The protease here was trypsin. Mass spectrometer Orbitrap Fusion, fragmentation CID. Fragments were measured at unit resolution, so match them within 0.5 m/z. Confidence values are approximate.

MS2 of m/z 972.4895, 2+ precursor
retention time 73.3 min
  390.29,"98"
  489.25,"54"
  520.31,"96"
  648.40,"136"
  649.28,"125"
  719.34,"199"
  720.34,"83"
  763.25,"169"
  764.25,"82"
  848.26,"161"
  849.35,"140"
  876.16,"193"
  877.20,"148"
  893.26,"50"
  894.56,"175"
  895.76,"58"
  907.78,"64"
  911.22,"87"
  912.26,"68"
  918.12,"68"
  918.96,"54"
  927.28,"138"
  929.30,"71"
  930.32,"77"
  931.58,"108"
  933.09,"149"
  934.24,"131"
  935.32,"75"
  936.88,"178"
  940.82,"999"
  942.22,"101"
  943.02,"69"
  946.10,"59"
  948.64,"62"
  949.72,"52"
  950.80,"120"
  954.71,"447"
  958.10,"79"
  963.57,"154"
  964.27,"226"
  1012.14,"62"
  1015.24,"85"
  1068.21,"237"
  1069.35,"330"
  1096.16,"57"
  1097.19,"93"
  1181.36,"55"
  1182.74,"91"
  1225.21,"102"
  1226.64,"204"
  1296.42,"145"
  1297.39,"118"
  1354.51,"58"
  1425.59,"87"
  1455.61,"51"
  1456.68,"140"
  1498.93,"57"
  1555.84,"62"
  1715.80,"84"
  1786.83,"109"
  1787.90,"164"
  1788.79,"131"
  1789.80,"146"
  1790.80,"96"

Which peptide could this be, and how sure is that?
(tmt)-C(cam)VC(cam)NLGYEAGASGK(tmt) [99%]

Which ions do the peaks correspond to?
520.31 (y3), 719.34 (y6), 1068.21 (y9), 1181.36 (y10), 1455.61 (y12), 390.29 (b1), 489.25 (b2), 763.25 (b4), 876.16 (b5), 933.09 (b6), 1096.16 (b7), 1225.21 (b8), 1296.42 (b9), 648.40 (y5 or y11²⁺), 848.26 (y7 or a5), 963.57 (precursor-H2O²⁺), 720.34 (y6 iso1), 764.25 (b4 iso1), 1297.39 (b9 iso1)

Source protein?
Fibrillin-3 (FBN3, Q75N90), residues 707 to 720.

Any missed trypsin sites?
No.

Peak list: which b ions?
b1, b2, b4, b5, b6, b7, b8 and b9.